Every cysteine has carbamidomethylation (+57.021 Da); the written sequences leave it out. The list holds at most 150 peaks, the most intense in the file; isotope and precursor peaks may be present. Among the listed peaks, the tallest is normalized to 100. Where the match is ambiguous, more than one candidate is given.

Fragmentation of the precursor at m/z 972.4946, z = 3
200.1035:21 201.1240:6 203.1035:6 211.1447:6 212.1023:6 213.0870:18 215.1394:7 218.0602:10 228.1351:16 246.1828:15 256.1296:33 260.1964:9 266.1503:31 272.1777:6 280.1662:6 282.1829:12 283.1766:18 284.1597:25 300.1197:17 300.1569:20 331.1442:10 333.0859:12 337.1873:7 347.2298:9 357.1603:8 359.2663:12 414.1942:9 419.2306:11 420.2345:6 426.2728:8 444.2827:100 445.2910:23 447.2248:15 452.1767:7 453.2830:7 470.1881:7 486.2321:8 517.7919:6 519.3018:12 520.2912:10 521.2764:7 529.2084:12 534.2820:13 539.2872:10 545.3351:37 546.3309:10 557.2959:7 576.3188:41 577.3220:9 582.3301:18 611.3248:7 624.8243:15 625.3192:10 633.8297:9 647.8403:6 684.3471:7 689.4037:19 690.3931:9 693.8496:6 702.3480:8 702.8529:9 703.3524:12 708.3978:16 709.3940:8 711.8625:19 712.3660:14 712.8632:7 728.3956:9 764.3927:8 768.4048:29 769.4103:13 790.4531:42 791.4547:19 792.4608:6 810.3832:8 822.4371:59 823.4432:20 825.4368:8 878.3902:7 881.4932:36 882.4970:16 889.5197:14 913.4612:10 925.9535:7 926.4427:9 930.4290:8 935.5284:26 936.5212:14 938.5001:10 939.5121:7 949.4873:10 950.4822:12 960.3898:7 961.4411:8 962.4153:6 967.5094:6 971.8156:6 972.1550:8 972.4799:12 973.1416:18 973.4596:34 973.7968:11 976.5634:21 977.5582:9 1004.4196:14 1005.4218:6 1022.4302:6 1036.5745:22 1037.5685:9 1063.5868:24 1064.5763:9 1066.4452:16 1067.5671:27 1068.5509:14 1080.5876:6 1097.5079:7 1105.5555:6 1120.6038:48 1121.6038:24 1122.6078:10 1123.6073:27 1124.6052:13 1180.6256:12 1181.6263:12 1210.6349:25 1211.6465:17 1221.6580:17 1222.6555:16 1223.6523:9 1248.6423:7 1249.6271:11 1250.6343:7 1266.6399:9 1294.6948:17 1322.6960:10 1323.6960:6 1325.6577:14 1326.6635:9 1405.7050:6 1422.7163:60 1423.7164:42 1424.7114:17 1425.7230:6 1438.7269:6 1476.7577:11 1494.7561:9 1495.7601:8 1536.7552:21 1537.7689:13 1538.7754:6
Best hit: QAPGKGLEWIGEINPDSSTINYTPSLK
Certainty: 0.85
Molecular formula: C130H203N33O43
Matched intensity: 45%
Neutral mass: 2914.462 Da
Residues whose order the peaks leave open: Q1-A2, P3-G6, L7-W9, G11-E12, L26-K27
Fragment assignments: 260.1964 y2, 347.2298 y3, 444.2827 y4, 545.3351 y5, 708.3978 y6, 822.4371 y7, 935.5284 y8, 1036.5745 y9, 1123.6073 y10, 1210.6349 y11, 1325.6577 y12, 1422.7163 y13, 711.8625 y13++, 1536.7552 y14, 825.4368 y15++, 200.1035 b2, 539.2872 b6, 967.5094 b9, 1080.5876 b10, 1266.6399 b12, 633.8297 b12++, 426.2728 y4-H2O, 690.3931 y6-H2O, 1405.7050 y13-NH3, 702.8529 y13-H2O++, 703.3524 y13-NH3++, 521.2764 b6-H2O, 764.3927 b8-NH3, 949.4873 b9-H2O, 950.4822 b9-NH3, 1120.6038 b11-NH3, 1248.6423 b12-H2O, 1249.6271 b12-NH3, 624.8243 b12-H2O++, 1476.7577 b14-NH3, 939.5121 a9, 283.1766 PGK internal, 300.1197 PDS internal, 300.1569 GLE internal, 453.2830 PGKGL internal, 582.3301 PGKGLE internal, 712.3660 y13++ isotope, 712.8632 y13++ 2nd isotope, 823.4432 y7 isotope, 1121.6038 b11-NH3 isotope, 1122.6078 b11-NH3 2nd isotope, 1124.6052 y10 isotope, 1211.6465 y11 isotope, 1250.6343 b12-NH3 isotope, 1326.6635 y12 isotope, 1423.7164 y13 isotope, 1424.7114 y13 2nd isotope, 1425.7230 y13 3rd isotope, 1537.7689 y14 isotope, 1538.7754 y14 2nd isotope

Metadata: Digestion of the proteins employed trypsin. The spectra come from Q Exactive HF, and fragmentation was by HCD.